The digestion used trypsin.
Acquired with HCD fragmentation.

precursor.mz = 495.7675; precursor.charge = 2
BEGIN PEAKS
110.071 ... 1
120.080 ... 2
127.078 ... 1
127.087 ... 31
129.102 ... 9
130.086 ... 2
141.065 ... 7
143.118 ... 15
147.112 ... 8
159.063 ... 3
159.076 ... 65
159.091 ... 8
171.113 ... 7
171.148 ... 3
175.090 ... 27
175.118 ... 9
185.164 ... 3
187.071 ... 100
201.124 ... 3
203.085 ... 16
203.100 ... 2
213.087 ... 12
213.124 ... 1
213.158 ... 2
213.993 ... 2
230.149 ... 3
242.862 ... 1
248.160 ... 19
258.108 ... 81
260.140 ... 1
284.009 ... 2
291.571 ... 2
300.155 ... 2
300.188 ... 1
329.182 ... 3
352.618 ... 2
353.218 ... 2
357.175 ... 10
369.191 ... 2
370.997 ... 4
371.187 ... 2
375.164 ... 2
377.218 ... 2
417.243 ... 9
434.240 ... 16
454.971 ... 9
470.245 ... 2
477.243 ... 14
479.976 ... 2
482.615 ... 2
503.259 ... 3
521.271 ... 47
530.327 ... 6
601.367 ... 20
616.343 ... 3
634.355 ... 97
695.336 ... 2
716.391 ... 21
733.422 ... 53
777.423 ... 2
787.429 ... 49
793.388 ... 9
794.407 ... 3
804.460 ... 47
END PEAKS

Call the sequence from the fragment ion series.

With m/z 495.7675 and charge 2+, the precursor has a neutral mass of 989.520 Da.

y series, C-terminal end first, starting from the mass of water plus a proton (19.018):
y1 147.112: +128.094 = K
y2 248.160: +101.048 = T
y3 434.240: +186.080 = W
y4 521.271: +87.031 = S
y5 634.355: +113.084 = L/I
y6 733.422: +99.067 = V
y7 804.460: +71.038 = A
Subtract the last y ion from the whole peptide (MH+): 186.07 = a gap that could be W, or A + D, or E + G

b ladder from the N-terminus, baseline proton = 1.007:
b 187.071: +186.064 = a gap that could be W, or A + D, or E + G
b 258.108: +71.037 = A
b 357.175: +99.067 = V

Partial sequence: {186.064}AVLSWTK. Leu and Ile weigh the same, so both are written L.

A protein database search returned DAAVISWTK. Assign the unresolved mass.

The gap of 186.064 is DA, calculated 186.064.
Calculated mass 989.518 Da; observed 989.520 Da.

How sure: very strong
Assigned peaks:
  147.112 y1
  248.160 y2
  434.240 y3
  521.271 y4
  634.355 y5
  733.422 y6
  804.460 y7
  187.071 b2
  258.108 b3
  357.175 b4
  129.102 y1-H2O
  130.086 y1-NH3
  230.149 y2-H2O
  503.259 y4-H2O
  616.343 y5-H2O
  716.391 y6-NH3
  787.429 y7-NH3
  159.076 a2
  329.182 a4
  143.118 internal AV-CO
  171.113 internal AV
  185.164 internal VI-CO
  201.124 internal IS
  213.158 internal VI
  375.164 internal SWT
  159.091 Imm-W